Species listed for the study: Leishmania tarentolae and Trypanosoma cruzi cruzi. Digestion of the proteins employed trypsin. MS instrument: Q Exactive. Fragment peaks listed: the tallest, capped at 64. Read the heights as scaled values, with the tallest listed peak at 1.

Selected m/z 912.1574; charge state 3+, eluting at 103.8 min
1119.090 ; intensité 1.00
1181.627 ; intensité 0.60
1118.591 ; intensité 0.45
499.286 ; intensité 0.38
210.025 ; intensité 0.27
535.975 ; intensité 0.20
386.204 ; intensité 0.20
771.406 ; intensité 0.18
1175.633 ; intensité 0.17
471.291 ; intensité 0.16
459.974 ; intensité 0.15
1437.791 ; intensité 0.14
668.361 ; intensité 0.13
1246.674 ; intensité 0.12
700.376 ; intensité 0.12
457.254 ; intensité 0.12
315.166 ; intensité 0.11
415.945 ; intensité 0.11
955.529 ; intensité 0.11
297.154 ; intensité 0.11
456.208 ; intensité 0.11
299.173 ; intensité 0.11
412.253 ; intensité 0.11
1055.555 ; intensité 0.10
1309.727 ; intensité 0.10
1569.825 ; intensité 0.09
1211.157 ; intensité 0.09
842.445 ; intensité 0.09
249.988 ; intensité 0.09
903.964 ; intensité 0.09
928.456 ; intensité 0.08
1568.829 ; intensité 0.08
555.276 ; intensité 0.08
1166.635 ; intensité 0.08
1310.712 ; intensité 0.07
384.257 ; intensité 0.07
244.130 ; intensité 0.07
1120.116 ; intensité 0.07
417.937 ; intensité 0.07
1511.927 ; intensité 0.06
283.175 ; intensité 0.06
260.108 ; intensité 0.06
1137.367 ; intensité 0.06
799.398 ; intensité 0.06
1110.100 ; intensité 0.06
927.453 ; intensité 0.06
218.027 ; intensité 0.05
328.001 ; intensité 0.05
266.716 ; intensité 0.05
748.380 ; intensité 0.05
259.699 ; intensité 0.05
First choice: DKAAIPTQEVLMQKPELAAGSVPNAR
Confidence in the match: 0.99
Also possible: n/a
Chemical formula: C118H200N34O38S
Matched intensity: 65%
Bonds covered: 13 of 25
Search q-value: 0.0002
Marked peaks: y21 2+ isotope 1119.090, y12 1181.627, y21 2+ 1118.591, b5 499.286, b4 386.204, y8 771.406, a5 471.291, y14 1437.791, int PTQEVL 668.361, y7 700.376, y4 457.254, b3 315.166, y10 955.529, b3-H2O 297.154, int PTQE 456.208, y13 1309.727, y15 isotope 1569.825, y9 842.445, y15 1568.829, int PTQEV 555.276, b11 1166.635, int KAAI 384.257, b2 244.130, int MQ 260.108